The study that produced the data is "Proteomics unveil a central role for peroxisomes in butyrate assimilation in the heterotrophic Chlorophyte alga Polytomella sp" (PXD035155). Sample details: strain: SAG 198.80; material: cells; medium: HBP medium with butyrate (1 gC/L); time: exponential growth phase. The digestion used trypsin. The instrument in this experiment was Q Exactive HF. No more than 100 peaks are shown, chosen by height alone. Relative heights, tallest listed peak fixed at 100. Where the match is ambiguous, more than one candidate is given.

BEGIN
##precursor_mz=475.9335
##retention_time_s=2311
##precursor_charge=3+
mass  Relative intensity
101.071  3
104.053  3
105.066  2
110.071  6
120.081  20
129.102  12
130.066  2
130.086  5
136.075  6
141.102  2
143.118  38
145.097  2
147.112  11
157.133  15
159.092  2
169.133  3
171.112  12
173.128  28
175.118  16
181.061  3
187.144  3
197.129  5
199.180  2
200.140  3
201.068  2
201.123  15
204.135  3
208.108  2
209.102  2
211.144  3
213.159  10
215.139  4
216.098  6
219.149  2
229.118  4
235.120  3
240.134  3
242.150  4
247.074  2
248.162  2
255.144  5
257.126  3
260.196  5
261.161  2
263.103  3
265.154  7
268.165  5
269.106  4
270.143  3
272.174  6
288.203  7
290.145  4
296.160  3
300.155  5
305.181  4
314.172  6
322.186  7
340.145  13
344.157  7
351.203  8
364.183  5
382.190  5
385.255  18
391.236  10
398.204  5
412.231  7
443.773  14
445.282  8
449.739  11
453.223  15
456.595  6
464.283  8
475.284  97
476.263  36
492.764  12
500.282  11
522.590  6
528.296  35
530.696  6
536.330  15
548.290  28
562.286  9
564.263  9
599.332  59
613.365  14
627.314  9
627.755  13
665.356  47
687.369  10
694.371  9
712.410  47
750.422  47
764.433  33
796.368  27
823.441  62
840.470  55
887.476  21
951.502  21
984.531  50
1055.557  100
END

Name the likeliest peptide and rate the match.
AVSLSQQIAHMLK
Reliability: almost certain, 99%
Close rivals: -

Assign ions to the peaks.
147.11 (y1); 260.20 (y2); 391.24 (y3); 528.30 (y4); 599.33 (y5); 712.41 (y6); 840.47 (y7); 1055.56 (y9); 171.11 (b2); 129.10 (y1-H2O); 130.09 (y1-NH3); 823.44 (y7-NH3); 412.23 (y7-NH3++); 951.50 (y8-NH3); 240.13 (b3-H2O); 143.12 (a2); 322.19 (internal IAH); 340.15 (internal AHM); 344.16 (internal SQQ); 382.19 (internal HML); 453.22 (internal IAHM); 101.07 (Q immonium); 104.05 (M immonium); 110.07 (H immonium)

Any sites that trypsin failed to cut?
None were missed.